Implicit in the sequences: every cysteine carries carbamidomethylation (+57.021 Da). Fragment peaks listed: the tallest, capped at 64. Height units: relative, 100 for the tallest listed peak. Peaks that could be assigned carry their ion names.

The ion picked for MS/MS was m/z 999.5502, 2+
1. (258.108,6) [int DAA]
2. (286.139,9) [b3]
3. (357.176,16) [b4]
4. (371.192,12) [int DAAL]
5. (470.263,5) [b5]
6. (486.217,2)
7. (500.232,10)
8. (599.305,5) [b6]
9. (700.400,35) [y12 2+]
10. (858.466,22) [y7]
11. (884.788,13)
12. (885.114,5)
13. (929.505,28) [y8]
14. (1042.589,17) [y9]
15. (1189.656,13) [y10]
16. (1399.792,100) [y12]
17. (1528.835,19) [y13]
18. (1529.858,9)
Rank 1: VDAALEPLFIAPSKELER - highly likely
Theoretical neutral mass: 1997.0833 Da
Precursor mass error: +1.3 ppm
Intensity explained: 88%
Bond coverage: 8 of 17
From protein: Farnesyl diphosphate synthase (ispA, Q88QG6)
Taxon: Pseudomonas putida

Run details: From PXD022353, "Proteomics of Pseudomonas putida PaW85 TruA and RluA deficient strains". The sample material stems from Pseudomonas putida KT2440. Sample conditions: strain: PaW85 (KT2440 isogenic); material: whole cells; genotype: wild type; medium: M9 glucose + casamino acids; time: mid-log phase. The proteins were cleaved with trypsin. Tandem mass spectra were obtained on LTQ Orbitrap XL.